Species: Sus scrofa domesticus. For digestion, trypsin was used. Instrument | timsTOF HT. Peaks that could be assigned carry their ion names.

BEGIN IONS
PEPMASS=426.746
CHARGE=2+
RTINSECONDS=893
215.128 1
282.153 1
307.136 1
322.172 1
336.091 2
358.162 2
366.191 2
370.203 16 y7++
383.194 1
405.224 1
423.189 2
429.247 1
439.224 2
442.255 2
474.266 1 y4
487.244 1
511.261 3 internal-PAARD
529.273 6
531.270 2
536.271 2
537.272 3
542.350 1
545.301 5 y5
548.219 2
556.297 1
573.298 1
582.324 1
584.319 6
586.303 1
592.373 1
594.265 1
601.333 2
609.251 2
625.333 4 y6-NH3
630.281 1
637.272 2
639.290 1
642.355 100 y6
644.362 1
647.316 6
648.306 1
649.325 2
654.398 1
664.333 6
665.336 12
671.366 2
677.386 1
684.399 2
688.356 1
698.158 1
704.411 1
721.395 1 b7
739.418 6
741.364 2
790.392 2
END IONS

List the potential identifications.
LPPAARDL
P(correct): 99%

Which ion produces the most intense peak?
m/z 642.355: y6, the last 6 residues (PAARDL), charge 1+.